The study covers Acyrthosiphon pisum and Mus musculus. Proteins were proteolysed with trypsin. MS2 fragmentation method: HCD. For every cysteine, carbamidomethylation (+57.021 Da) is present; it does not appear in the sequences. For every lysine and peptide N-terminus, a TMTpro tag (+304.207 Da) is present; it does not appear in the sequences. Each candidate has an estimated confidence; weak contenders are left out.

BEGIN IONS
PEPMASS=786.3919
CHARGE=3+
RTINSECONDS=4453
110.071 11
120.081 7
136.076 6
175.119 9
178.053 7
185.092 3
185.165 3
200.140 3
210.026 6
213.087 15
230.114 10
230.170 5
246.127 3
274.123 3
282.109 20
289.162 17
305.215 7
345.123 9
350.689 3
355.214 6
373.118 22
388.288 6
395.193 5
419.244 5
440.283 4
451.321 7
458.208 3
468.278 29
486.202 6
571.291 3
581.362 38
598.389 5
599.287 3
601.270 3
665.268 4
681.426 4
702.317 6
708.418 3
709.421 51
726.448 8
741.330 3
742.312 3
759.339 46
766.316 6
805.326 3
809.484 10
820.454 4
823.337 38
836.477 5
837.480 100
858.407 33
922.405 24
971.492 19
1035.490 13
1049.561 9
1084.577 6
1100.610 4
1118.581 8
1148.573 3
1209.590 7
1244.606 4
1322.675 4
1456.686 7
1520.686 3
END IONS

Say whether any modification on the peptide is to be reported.
Yes. Modification list: oxidation on M14.

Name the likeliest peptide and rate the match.
YLQQPDCLLVGTNM[+15.9949]DNR
Assignment confidence: 99%

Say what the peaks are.
175.119  y1
289.162  y2
665.268  y5
766.316  y6
823.337  y7
922.405  y8
1035.490  y9
1148.573  y10
1520.686  y13
468.278  b1
581.362  b2
709.421  b3
837.480  b4
1049.561  b6
1209.590  b7
1322.675  b8
601.270  y5-64
702.317  y6-64
759.339  y7-64
805.326  y7-18
858.407  y8-64
971.492  y9-64
1084.577  y10-64
1244.606  y11-64
1456.686  y13-64
820.454  b4-17
440.283  a1
681.426  a3
809.484  a4
185.092  PD-28 internal
213.087  PD internal
246.127  CL-28 internal
274.123  CL internal
373.118  PDC internal
486.202  PDCL internal
599.287  PDCLL internal
136.076  immonium Y
305.215  whole tag

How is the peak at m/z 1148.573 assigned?
For m/z 1148.573, the assignment is y10: the last 10 residues (LLVGTNMDNR), charge 1+.